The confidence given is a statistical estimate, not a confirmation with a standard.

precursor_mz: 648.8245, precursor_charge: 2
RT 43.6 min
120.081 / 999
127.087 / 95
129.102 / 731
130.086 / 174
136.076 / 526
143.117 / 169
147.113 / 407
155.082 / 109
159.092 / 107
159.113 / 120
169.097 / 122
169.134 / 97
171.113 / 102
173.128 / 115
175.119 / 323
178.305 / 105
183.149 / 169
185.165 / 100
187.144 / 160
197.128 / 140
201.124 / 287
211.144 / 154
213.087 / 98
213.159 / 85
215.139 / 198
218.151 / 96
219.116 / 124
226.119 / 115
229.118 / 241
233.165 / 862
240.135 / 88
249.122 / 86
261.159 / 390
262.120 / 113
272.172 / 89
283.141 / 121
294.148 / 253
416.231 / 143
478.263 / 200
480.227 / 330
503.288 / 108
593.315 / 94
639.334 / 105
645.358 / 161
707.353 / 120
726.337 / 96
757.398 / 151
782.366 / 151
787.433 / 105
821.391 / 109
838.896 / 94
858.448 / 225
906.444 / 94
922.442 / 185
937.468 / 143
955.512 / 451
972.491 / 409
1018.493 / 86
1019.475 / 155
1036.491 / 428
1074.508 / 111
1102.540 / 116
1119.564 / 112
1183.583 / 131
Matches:
  IFNTNNLWM(+15.99)K, 99%
Molecular formula: C59H89N15O16S | Calculated mass: 1295.6332 Da | Error: +0.9 ppm | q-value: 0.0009 | Order not fixed by the main ion series: I1-F2
Annotated peaks: 120.081 [imm. F]; 129.102 [y1-H2O]; 130.086 [y1-NH3]; 147.113 [y1]; 159.092 [imm. W]; 233.165 [a2]; 261.159 [b2]; 294.148 [y2]; 416.231 [y3-CH4SO]; 480.227 [y3]; 593.315 [y4]; 707.353 [y5]; 757.398 [y6-CH4SO]; 821.391 [y6]; 858.448 [y7-CH4SO]; 922.442 [y7]; 972.491 [y8-CH4SO]; 1036.491 [y8]; 1119.564 [y9-CH4SO]

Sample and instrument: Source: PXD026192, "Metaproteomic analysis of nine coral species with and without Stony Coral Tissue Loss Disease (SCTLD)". Coral skeleton with tissue was lysed in 5% SDS by brushing and tip sonication, then reduced (DTT), alkylated (CAA) and trypsin-digested on micro S-traps; label-free bottom-up LC-MS/MS on an Orbitrap Fusion Lumos. Recorded for this sample: organism: Pseudodiploria strigosa; material: coral nubbin (tissue with skeleton). Protease for the digest: trypsin. Data were collected on Orbitrap Fusion Lumos.